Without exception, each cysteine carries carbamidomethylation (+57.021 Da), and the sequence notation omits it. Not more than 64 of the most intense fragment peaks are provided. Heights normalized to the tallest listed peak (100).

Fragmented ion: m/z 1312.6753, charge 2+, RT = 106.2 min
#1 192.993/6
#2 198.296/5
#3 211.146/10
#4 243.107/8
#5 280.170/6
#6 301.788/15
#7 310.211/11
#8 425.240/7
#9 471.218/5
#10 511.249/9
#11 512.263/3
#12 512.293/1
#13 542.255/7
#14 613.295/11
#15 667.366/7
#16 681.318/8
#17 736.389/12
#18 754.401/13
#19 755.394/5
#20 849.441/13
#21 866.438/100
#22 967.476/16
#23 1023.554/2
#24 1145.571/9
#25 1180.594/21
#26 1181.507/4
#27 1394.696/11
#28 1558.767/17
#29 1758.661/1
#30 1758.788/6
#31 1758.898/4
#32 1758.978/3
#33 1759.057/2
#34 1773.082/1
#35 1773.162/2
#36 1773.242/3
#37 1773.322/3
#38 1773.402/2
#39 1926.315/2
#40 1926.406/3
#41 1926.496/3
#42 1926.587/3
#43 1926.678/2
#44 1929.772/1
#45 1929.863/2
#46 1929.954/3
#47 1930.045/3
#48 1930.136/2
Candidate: LSPLVDELSLYDVVNTPGVAADLSH
Posterior probability: 0.90
Mods: none | Calculated mass: 2623.3381 Da | Precursor mass error: -0.8 ppm | Explained intensity: 63% | Backbone bonds with an ion: 9 of 24 | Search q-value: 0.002 | From protein: Malate dehydrogenase (SMACR_07106, A0A8S8ZPP0) | Location: 23-47 | Observed mass: 2623.336 Da | Termini: one end was not made by the enzyme | Stretches of unproven order: L1-E7, L8-Y11, D12-V13, V14-N15, P17-V19, D22-L23, S24-H25
What each peak is:
mz,ion
243.107,y2 +SH
471.218,y4 +DL
542.255,y5 +A
613.295,y6 +A
866.438,y9 +PGV
967.476,y10 +T
1180.594,y12 +VN
1394.696,y14 +DV
754.401,b7
1758.898,b16
280.170,b3-18
736.389,b7-18
310.211,internal-PLV
425.240,internal-PLVD
511.249,internal-PGVAAD
667.366,internal-PLVDEL

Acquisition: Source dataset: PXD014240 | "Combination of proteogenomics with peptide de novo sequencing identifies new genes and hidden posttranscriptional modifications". Source organism: Sordaria macrospora. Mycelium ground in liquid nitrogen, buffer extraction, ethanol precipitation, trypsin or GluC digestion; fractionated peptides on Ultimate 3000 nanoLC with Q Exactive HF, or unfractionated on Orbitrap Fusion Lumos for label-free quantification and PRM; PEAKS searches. Conditions of this sample: strain: R19027 (wild type); genotype: wild type; genome: PRJNA391581; material: mycelium; time: 7 days; medium: BMM liquid medium; method: trypsin digestion, pH 8. The proteins were cleaved with trypsin.